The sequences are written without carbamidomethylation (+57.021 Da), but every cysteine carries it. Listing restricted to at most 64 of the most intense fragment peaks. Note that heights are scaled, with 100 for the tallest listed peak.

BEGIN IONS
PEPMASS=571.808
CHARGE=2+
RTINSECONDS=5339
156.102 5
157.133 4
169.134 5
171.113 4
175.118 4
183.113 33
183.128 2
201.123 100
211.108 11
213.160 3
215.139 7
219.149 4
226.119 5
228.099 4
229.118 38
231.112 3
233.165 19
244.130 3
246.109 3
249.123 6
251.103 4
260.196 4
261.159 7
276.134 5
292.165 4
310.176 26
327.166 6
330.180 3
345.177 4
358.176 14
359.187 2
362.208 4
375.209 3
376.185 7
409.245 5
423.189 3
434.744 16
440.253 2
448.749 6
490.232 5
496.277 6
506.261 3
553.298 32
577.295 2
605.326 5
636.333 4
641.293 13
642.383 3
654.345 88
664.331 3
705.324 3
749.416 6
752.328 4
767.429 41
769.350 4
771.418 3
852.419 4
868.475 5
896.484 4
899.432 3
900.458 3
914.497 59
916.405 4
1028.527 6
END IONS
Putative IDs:
1. EVFLTGSVYK (near certain)
Elemental formula: C54H83N11O16
Theoretical neutral mass: 1141.6019 Da
Bond coverage: 7 of 9
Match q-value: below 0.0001
Observed mass: 1141.601 Da
Order taken from the database: E1-V2, Y9-K10
Fragment annotation: a2+ at 201.123, y6+ at 654.345, y8+ at 914.497, y7+ at 767.429, b2+ at 229.118, y5+ at 553.298, y2+ at 310.176, int FL-CO at 233.165, b3-H2O+ at 358.176, b2-H2O+ at 211.108, int FL at 261.159, b3+ at 376.185, int LT at 215.139, y8-H2O++ at 448.749, y4+ at 496.277, y7-H2O+ at 749.416, int GSV-H2O at 226.119, y3+ at 409.245, int TGSV at 345.177, y6-H2O+ at 636.333, int TGS-H2O at 228.099, y8-H2O+ at 896.484, int FLT at 362.208, y2-H2O+ at 292.165, y7-H2O++ at 375.209, int GSV at 244.130, int TGS at 246.109

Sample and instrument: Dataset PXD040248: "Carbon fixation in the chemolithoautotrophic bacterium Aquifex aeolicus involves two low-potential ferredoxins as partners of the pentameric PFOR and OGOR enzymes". Derived from Aquifex aeolicus. Recorded for this sample: strain: VF5; material: cells; medium: SME mineral medium with thiosulfate under H2/CO2; time: late exponential phase; extract: total protein extract (5% SDS), S-Trap digestion. Digestion enzyme: trypsin. These are HCD spectra acquired on Q Exactive.